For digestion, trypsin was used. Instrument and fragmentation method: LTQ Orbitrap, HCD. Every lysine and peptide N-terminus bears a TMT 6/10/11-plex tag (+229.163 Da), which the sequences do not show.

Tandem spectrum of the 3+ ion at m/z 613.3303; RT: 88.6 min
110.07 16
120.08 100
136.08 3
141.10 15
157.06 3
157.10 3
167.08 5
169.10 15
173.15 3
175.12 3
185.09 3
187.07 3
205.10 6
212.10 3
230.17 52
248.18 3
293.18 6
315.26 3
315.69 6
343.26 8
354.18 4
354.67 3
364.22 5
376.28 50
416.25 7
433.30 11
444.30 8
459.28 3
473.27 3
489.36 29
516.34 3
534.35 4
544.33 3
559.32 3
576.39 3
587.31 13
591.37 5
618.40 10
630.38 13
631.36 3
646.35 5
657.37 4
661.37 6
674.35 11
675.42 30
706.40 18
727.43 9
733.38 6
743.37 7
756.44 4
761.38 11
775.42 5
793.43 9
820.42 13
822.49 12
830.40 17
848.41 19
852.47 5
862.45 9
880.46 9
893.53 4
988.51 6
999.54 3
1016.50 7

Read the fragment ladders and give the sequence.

The 3+ precursor ion, m/z 613.3303, has neutral mass 1836.969 Da.

In the y series, reading runs from the C-terminus and begins at water plus a proton (19.018):
y1 376.28: +357.26 = K(+229.16)
y2 489.36: +113.08 = L/I
y3 618.40: +129.04 = E
y4 675.42: +57.02 = G
y5 822.49: +147.07 = F
y6 893.53: +71.04 = A
Mass difference, last y ion to MH+: 944.45 = an open gap

b ladder (N-terminus first), start = proton (1.007):
b1 416.25: +415.24 = W with the terminal +229.16
b2 473.27: +57.02 = G
b3 587.31: +114.04 = N
b4 674.35: +87.04 = S
b5 761.38: +87.03 = S
b6 848.41: +87.03 = S
b8 1016.50: +168.09 = a gap (could be A + P, in either order)

Joining the ladders at b 848.41 and y 893.53: 97.04 = P

Calculated mass 1836.978 Da; matched peptide WGNSSSPAFGELK. Telling L from I takes more than these masses.

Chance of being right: 0.90
Labelled peaks: F immonium 120.08 | whole tag 230.17 | y1 376.28 | y4 675.42 | y2 489.36 | b6 848.41 | b6-H2O 830.40 | int(PA) 169.10 | int(PA-CO) 141.10 | b3 587.31 | a6 820.42 | y5 822.49 | b5 761.38 | b4 674.35 | y3 618.40 | b5-H2O 743.37 | b8 1016.50 | b1 416.25 | a8 988.51 | a5 733.38 | int(FG) 205.10 | int(SP-H2O) 167.08 | a4 646.35 | y6 893.53 | int(SP) 185.09 | b2 473.27 | int(GE) 187.07 | a3 559.32 | int(SP-CO) 157.10